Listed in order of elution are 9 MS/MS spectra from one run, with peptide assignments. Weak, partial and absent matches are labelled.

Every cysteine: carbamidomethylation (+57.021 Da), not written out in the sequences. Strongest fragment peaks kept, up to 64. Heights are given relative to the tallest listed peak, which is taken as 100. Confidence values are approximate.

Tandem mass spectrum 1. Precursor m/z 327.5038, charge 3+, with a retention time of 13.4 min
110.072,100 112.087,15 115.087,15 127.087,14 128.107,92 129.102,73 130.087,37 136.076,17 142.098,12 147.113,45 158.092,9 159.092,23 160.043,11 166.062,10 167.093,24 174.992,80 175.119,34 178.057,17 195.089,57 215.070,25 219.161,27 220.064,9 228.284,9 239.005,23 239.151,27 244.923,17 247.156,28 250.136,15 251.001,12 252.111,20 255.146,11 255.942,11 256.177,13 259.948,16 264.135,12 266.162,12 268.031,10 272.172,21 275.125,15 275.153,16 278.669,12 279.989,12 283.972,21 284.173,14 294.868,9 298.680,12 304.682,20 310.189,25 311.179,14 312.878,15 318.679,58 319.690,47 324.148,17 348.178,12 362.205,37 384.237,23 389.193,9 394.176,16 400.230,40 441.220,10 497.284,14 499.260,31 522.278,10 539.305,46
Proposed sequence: VWHHHHK
Posterior probability: 80%
Observed mass: 979.490 Da
Fragment matches: Imm-H = 110.072 | y1-H2O = 129.102 | y1-NH3 = 130.087 | y1 = 147.113 | Imm-W = 159.092 | y2-H2O = 266.162 | y2 = 284.173 | y5++ = 348.178 | y6++ = 441.220

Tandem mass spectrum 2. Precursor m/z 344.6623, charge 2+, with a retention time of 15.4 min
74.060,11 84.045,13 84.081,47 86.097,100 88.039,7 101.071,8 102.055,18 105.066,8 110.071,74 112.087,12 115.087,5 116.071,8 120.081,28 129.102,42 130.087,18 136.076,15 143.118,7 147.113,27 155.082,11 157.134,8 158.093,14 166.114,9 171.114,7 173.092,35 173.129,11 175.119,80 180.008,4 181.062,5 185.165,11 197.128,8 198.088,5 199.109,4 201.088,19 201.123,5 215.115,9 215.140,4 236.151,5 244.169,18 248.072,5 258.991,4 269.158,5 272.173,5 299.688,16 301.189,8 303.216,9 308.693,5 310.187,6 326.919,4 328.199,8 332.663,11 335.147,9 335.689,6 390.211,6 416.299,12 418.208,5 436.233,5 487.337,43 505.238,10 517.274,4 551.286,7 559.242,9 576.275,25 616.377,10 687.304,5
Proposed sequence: no confident match
Observed mass: 687.310 Da

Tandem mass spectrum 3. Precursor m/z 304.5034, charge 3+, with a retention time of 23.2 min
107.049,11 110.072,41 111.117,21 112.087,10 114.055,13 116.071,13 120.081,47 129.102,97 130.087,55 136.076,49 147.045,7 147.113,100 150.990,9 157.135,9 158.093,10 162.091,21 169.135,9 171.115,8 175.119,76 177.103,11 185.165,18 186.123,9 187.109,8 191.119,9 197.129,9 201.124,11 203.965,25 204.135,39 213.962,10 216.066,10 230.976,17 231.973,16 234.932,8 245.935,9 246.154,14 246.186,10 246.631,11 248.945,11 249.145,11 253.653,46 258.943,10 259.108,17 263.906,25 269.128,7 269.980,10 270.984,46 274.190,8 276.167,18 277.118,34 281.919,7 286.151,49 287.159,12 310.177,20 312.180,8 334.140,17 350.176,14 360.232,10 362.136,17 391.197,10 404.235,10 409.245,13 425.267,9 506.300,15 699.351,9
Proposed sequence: LVSDHGVGK
Posterior probability: 75%
Observed mass: 910.488 Da
Fragment matches: Imm-H = 110.072 | y1-H2O = 129.102 | y1-NH3 = 130.087 | y1 = 147.113 | a2 = 185.165 | y2-H2O = 186.123 | y2-NH3 = 187.109 | y2 = 204.135 | y5++ = 249.145 | y7++ = 350.176 | y8-NH3++ = 391.197 | y7 = 699.351

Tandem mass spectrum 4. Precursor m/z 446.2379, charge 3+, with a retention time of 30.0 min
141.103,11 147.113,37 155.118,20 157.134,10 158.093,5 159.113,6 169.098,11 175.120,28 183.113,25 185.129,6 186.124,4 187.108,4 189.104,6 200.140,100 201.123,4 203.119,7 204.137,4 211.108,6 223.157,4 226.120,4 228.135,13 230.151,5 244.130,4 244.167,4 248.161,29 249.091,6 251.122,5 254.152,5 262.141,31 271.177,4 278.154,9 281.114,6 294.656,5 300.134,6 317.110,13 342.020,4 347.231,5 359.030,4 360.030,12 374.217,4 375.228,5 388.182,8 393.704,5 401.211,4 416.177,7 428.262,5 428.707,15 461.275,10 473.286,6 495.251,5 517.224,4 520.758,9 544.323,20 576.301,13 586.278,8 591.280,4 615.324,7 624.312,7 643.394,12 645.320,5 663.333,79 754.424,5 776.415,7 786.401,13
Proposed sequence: none found
Observed mass: 1335.692 Da
Some peaks fit a peptide that may have been co-isolated: NLSDNVTK, 2+, precursor 445.73. Ions: y1 = 147.113 | b2 = 228.135 | y2 = 248.161 | y3 = 347.231 | y4 = 461.275 | y5 = 576.301 | y6 = 663.333 | y7 = 776.415

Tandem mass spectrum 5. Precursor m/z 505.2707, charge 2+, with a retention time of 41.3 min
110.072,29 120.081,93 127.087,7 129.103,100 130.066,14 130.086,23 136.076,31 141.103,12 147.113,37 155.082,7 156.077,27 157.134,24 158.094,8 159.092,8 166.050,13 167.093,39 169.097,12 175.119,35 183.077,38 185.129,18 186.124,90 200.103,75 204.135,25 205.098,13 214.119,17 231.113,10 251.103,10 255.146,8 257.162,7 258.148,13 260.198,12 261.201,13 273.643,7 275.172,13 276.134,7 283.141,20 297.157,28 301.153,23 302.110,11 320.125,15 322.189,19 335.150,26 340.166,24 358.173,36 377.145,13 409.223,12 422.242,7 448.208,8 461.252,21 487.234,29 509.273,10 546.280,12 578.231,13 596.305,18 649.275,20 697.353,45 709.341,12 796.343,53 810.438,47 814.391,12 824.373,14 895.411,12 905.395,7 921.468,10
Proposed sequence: AQITSSFQK
Posterior probability: 99%
Monoisotopic mass: 1008.5240 Da; Error: +2.8 ppm; Observed mass: 1008.527 Da
Fragment matches: Imm-F = 120.081 | y1-H2O = 129.103 | y1-NH3 = 130.086 | y1 = 147.113 | b2-NH3 = 183.077 | b2 = 200.103 | y2-H2O = 257.162 | y2-NH3 = 258.148 | y2 = 275.172 | y3 = 422.242 | y4 = 509.273 | y5 = 596.305 | y6 = 697.353 | y7 = 810.438 | y8-NH3 = 921.468

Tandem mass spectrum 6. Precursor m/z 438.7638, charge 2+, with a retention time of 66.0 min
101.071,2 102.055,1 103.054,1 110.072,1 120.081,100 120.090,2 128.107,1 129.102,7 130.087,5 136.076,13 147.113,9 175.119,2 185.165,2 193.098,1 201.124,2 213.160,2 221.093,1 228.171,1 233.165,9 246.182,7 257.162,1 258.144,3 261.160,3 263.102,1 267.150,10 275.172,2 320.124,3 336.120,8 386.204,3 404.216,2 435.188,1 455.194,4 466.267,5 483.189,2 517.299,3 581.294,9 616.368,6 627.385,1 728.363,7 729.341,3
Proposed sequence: FLVLEQK
Posterior probability: 90%
Monoisotopic mass: 875.5117 Da; Error: +1.6 ppm; Observed mass: 875.513 Da
Fragment matches: Imm-Q = 101.071 | Imm-E = 102.055 | Imm-F = 120.081 | y1-H2O = 129.102 | y1-NH3 = 130.087 | y1 = 147.113 | LV-CO internal = 185.165 | LV internal = 213.160 | a2 = 233.165 | y2-H2O = 257.162 | y2-NH3 = 258.144 | b2 = 261.160 | y2 = 275.172 | y3-H2O = 386.204 | y3 = 404.216 | y4 = 517.299 | y5 = 616.368

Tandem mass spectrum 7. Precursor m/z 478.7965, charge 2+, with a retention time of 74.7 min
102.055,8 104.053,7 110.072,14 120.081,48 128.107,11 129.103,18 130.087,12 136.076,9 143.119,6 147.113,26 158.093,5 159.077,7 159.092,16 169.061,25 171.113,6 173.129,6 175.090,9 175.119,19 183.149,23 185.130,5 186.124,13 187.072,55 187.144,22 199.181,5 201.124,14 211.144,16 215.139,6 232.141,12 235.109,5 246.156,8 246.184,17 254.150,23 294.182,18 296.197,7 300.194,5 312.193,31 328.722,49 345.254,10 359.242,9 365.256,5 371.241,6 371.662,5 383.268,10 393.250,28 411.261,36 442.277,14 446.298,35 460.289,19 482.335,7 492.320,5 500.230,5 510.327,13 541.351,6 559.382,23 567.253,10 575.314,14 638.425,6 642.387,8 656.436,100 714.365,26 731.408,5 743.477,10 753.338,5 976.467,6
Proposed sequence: none found
Observed mass: 955.578 Da
Some peaks fit a peptide that may have been co-isolated: TIRPMDFDTIAR, 3+, precursor 479.25. Ions: y1 = 175.119 | b2 = 215.139 | y2 = 246.156 | y3 = 359.242 | b3 = 371.241 | y4 = 460.289 | y5 = 575.314 | b6 = 714.365

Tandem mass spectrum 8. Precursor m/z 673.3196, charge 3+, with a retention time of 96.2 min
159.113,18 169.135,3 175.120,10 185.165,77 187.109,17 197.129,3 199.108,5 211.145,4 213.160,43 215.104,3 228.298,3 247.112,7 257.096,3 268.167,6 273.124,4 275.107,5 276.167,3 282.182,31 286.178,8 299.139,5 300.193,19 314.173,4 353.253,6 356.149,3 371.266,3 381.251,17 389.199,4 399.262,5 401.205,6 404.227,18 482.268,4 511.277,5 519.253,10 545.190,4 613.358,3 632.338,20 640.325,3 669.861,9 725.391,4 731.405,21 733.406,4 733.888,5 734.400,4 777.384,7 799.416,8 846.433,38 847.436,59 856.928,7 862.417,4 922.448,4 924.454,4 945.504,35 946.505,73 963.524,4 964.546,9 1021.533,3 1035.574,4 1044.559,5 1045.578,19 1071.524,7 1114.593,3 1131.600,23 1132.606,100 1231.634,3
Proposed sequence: SSMDMQGFIPEYLSTRR
Posterior probability: 90%
Monoisotopic mass: 2016.9397 Da; Error: -1.4 ppm; Observed mass: 2016.937 Da
Fragment matches: y1 = 175.120 | y8++ = 511.277 | y10-H2O++ = 632.338 | y11++ = 669.861 | y12-NH3++ = 725.391 | y12++ = 733.888 | y13++ = 799.416 | y14++ = 856.928 | y15++ = 922.448 | y8 = 1021.533
Likely co-fragmented peptide: LVSVVDVIDQTR, 2+, precursor 672.38. Ions: b2 = 213.160 | y2 = 276.167 | b3 = 300.193 | b4 = 399.262 | y3 = 404.227 | y4 = 519.253 | b6 = 613.358 | y6 = 731.405 | y7 = 846.433 | y8 = 945.504 | y10 = 1131.600

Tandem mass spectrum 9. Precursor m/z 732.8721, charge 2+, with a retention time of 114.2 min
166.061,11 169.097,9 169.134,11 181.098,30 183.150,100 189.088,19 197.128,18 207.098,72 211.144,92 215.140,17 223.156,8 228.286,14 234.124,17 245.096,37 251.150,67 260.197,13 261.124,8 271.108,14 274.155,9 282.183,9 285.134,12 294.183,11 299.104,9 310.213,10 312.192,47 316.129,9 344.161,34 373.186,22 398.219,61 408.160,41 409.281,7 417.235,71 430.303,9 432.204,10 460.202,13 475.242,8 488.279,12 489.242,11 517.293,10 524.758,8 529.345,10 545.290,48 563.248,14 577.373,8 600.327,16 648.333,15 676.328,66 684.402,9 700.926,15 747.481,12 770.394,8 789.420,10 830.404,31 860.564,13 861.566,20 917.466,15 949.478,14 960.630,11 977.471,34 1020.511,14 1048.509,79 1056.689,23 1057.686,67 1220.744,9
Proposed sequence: unidentified
Observed mass: 1463.730 Da
Some peaks fit a peptide that may have been co-isolated: M(+15.99)PYPVIVAFGILK, 2+, precursor 732.42. Ions: b2 = 245.096 | y2 = 260.197 | b3 = 408.160 | y4 = 430.303 | y5 = 577.373 | y7 = 747.481 | y8 = 860.564 | y10 = 1056.689

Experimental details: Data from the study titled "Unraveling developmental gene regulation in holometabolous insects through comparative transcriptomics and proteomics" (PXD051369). The sample comes from Bombyx mori. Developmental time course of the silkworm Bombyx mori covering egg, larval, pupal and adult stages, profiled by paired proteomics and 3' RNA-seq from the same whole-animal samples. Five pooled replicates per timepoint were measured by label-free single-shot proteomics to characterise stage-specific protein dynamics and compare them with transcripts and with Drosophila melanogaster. Sample details: material: whole animal; time: pupa, day 3 post-pupation; stage: pupa. Cleavage enzyme: trypsin. Acquisition details: instrument Orbitrap Exploris 480, fragmentation HCD.